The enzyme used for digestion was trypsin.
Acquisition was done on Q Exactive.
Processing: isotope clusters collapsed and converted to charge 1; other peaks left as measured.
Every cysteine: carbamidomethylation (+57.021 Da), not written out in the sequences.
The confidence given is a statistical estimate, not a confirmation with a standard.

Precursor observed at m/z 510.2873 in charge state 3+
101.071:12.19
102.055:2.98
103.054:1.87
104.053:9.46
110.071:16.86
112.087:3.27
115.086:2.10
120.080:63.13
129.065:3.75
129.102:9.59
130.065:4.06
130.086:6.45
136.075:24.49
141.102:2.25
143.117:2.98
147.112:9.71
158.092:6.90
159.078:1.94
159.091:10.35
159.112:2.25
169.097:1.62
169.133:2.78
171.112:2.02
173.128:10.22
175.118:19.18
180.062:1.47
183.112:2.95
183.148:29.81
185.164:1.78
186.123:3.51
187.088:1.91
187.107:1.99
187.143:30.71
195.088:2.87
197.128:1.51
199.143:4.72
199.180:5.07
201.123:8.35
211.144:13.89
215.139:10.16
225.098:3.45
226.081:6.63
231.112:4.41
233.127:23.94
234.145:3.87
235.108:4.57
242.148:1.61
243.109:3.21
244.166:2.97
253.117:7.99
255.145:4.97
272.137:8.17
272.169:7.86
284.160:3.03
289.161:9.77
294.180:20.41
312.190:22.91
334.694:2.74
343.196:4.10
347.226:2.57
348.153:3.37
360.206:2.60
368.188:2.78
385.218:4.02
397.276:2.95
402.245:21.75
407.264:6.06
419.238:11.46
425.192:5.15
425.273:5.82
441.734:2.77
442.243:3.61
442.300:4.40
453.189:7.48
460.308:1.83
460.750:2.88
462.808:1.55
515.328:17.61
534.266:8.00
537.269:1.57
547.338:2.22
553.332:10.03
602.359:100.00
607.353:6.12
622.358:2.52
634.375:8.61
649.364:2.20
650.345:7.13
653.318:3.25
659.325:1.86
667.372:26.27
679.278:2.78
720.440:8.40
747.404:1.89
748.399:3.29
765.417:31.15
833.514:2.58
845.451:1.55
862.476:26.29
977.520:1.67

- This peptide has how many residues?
  13 residues.

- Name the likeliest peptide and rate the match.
  PITIQNPYSLLNR [near certain, 99%]

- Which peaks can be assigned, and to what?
  - y1, 175.118
- y2, 289.161
- y3, 402.245
- y4, 515.328
- y5, 602.359
- y6, 765.417
- y7, 862.476
- b2, 211.144
- b3, 312.190
- b4, 425.273
- b5, 553.332
- b6, 667.372
- y1-17, 158.092
- y2-17, 272.137
- y3-17, 385.218
- y6-17, 748.399
- y7-17, 845.451
- b3-18, 294.180
- b4-18, 407.264
- b6-18, 649.364
- b6-17, 650.345
- b7-17, 747.404
- a2, 183.148
- a4, 397.276
- int(SL-28), 173.128
- int(SL-18), 183.112
- int(IT-28), 187.143
- int(IT-18), 197.128
- int(SL), 201.123
- int(IT), 215.139
- int(IQ), 242.148
- int(QN), 243.109
- int(TIQ), 343.196
- int(PYS), 348.153
- immonium Q, 101.071
- immonium R-17, 112.087
- immonium Y, 136.075

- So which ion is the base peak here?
  The ion at m/z 602.359 is y5, corresponding to the last 5 residues (SLLNR), charge 1+.

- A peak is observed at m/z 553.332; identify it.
  mz=553.332; ion=b5; description=the first 5 residues (PITIQ), charge 1+